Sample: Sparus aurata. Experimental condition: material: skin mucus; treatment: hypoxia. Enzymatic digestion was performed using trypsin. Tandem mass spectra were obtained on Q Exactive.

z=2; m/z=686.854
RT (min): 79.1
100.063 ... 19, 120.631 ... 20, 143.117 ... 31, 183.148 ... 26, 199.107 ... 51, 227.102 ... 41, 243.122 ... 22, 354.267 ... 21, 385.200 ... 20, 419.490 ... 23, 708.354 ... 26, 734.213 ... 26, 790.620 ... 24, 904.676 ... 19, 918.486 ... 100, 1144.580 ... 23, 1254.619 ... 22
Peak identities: y6 = 708.354, y8 +PI = 918.486, y10 +PE = 1144.580
Call: VEPEPIFIDEGK, 90%
Modifications: none; Chemical formula: C63H97N13O21; Monoisotopic mass: 1371.6922 Da; Cleavages seen: 3 of 11; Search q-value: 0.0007; Taxon: Sparus aurata; Precursor neutral mass: 1371.693 Da; Order not fixed by the main ion series: V1-E2, P3-E4, P5-I6, F7-K12